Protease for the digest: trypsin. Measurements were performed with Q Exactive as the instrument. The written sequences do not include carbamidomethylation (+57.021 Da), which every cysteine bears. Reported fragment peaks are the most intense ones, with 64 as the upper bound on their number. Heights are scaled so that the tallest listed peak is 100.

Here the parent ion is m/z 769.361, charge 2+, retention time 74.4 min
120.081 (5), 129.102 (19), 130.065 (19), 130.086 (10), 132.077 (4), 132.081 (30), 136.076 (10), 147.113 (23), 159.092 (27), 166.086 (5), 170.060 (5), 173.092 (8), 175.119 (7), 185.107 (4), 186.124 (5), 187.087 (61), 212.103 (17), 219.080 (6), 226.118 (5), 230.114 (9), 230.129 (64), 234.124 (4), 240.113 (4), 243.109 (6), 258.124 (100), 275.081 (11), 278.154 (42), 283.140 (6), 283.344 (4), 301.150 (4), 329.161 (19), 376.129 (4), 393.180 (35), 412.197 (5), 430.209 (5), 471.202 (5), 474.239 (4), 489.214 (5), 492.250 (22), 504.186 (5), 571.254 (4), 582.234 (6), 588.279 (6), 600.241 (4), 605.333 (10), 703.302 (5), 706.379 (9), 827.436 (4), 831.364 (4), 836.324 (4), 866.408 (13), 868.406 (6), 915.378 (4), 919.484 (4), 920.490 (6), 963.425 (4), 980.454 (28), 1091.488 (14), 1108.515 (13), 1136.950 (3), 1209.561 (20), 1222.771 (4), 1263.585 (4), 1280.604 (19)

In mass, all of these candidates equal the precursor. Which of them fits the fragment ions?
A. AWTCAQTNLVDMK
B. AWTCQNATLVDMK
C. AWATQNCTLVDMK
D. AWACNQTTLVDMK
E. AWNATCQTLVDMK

(C)
Ion matches (b and y): 7 for A, 8 for B, 14 for C, 10 for D and 8 for E.

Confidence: confident, 99%
Marked peaks: 258.124 = b2 | 230.129 = a2 | 278.154 = y2 | 393.180 = y3 | 980.454 = y8 | 159.092 = imm(W) | 147.113 = y1 | 492.250 = y4 | 1209.561 = y10 | 329.161 = b3 | 1280.604 = y11 | 129.102 = y1-H2O | 212.103 = int(TQ-H2O) | 1091.488 = y9-NH3 | 1108.515 = y9 | 866.408 = y7 | 275.081 = int(NC) | 130.086 = y1-NH3 | 605.333 = y5 | 706.379 = y6 | 230.114 = int(TQ) | 173.092 = int(AT) | 283.140 = int(ATQ-H2O) | 243.109 = int(QN) | 430.209 = b4 | 489.214 = int(NCTL) | 412.197 = b4-H2O | 504.186 = int(TQNC) | 301.150 = int(ATQ) | 240.113 = b2-H2O | 915.378 = b8-H2O | 474.239 = y4-H2O | 376.129 = int(NCT) | 963.425 = y8-NH3